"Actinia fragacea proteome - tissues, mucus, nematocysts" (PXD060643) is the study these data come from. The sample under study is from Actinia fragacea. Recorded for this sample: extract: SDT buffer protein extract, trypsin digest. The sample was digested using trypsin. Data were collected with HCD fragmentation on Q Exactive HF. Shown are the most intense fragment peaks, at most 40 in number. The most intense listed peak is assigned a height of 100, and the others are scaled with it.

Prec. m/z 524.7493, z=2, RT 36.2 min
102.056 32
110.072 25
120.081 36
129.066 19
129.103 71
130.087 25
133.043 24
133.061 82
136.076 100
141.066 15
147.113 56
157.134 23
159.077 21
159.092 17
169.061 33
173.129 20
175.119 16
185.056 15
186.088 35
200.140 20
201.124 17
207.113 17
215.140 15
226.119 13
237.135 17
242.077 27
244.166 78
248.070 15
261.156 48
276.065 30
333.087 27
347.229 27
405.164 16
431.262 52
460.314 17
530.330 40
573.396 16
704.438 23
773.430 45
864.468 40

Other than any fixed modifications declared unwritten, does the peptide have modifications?
Yes. Modification entry: carbamidomethylation on C2.

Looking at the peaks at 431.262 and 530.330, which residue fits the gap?
The gap is 99.068, which matches valine (V), residue mass 99.068.

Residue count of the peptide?
The peptide is 9 residues long.

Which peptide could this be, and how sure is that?
DC(cam)GWVGINK
Confidence: 99%

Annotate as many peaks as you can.
  147.113 y1
  261.156 y2
  431.262 y4
  530.330 y5
  773.430 y7
  276.065 b2
  333.087 b3
  129.103 y1-H2O
  130.087 y1-NH3
  248.070 a2
  133.043 imm. C(cam)
  159.092 imm. W

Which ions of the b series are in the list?
b2 and b3.

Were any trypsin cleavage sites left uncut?
Zero missed sites.